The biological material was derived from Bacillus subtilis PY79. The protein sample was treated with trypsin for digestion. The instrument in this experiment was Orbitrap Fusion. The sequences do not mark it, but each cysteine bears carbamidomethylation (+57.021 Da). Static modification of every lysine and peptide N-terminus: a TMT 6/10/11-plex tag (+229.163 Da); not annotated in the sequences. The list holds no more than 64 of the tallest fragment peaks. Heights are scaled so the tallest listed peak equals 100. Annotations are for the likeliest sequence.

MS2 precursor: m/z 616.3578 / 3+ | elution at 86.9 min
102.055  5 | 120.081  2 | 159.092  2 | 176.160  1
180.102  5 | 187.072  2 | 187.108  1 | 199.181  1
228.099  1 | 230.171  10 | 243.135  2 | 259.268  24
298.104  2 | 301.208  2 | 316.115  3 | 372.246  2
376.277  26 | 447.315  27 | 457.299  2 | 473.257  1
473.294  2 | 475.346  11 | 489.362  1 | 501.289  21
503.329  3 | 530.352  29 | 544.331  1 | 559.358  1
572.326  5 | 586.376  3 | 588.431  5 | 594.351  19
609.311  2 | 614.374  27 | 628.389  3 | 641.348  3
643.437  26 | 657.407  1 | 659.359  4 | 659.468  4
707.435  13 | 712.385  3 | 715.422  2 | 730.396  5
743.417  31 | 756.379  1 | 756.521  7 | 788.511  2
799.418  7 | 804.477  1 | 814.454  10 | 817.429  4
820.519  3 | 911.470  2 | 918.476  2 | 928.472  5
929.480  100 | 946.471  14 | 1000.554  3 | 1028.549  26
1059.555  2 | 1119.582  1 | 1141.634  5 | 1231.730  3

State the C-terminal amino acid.
It is lysine (K).

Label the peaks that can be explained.
376.277 -> y1; 946.471 -> b8; 475.346 -> y2; 230.171 -> intact tag; 799.418 -> b7-H2O; 730.396 -> b6; 588.431 -> y3; 572.326 -> b4; 102.055 -> imm E; 817.429 -> b7; 659.359 -> b5; 659.468 -> y4; 641.348 -> b5-H2O; 712.385 -> b6-H2O; 788.511 -> y5; 918.476 -> a8; 1059.555 -> b9; 473.257 -> b3; 544.331 -> a4

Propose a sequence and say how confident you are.
GEGVSASELEALVK, 99%

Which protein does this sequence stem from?
Organic hydroperoxide resistance protein OhrA (ohrA, O34762), residues 104 to 117.

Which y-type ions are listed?
y1, y2, y3, y4 and y5.

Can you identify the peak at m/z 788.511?
Identity of m/z 788.511: y5 - the last 5 residues (EALVK), charge 1+.

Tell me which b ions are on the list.
b3, b4, b5, b6, b7, b8 and b9.